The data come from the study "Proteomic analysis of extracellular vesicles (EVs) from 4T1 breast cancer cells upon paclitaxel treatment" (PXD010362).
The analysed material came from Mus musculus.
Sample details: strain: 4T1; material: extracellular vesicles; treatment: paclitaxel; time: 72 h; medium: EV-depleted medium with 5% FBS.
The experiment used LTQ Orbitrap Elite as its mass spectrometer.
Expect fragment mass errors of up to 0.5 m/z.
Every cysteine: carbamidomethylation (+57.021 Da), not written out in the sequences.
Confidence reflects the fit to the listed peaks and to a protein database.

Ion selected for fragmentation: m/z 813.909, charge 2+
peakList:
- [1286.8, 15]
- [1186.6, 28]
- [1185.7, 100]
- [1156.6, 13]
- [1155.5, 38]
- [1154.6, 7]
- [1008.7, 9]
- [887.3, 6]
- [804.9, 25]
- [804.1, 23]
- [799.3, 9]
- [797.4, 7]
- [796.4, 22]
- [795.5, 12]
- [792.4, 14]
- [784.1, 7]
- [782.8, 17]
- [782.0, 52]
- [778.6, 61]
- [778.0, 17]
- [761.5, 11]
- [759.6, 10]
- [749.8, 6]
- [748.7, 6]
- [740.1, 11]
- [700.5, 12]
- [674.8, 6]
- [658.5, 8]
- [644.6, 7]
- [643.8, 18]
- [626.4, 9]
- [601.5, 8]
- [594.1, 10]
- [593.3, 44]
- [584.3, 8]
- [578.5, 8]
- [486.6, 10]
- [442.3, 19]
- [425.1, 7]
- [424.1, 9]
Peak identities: 1185.7 -> b9, 593.3 -> b9++, 1186.6 -> b9 iso1, 804.9 -> p-H2O++, 442.3 -> y4
Matches: {"EY[Phospho]KVVGRCLPTPK": "uncertain, 40%", "EYKVVGRCLPT[Phospho]PK": "outside chance, 20%"}
The site of the modification is ambiguous.